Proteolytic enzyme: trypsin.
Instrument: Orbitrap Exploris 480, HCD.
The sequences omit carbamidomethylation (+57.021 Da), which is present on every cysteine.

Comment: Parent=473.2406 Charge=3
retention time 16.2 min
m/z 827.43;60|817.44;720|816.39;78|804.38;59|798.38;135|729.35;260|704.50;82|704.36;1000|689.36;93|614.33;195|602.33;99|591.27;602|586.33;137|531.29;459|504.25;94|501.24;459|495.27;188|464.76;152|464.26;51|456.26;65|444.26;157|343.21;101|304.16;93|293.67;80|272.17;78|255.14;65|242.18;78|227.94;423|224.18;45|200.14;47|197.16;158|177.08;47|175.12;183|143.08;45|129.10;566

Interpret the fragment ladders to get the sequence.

The precursor's neutral mass is 1416.700 Da, given m/z 473.2406 and charge 3+.

Series: y; read from: C-terminus; start: water plus a proton (19.018):
y1 175.12: +156.10 = R
y2 272.17: +97.05 = P
y3 343.21: +71.04 = A
y4 444.26: +101.05 = T
y5 531.29: +87.03 = S
y6 602.33: +71.04 = A
y7 689.36: +87.03 = S
y8 804.38: +115.02 = D
Going from the last y ion to the whole peptide (MH+): 613.33 = a gap (residues unknown)

b series (read from the N-terminus; start 1.007, a proton):
b(n) 501.24: +500.23 = a gap (residues unknown)
b(n) 614.33: +113.09 = L/I
b(n) 729.35: +115.02 = D
b(n) 816.39: +87.04 = S

Result: {500.23}LDSASTAPR, incomplete where a mass is shown. Mass does not tell L from I, so L stands for either.

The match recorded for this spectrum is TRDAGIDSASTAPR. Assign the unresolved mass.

Gap 500.23 -> TRDAG (500.234)
Calculated mass 1416.696 Da; observed 1416.700 Da.

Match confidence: 99%
Peak labels:
- 175.12: y1 +R
- 272.17: y2 +P
- 343.21: y3 +A
- 444.26: y4 +T
- 531.29: y5 +S
- 602.33: y6 +A
- 689.36: y7 +S
- 804.38: y8 +D
- 501.24: b5
- 614.33: b6 +I
- 729.35: b7 +D
- 816.39: b8 +S
- 255.14: y2-NH3
- 798.38: b8-H2O
- 586.33: a6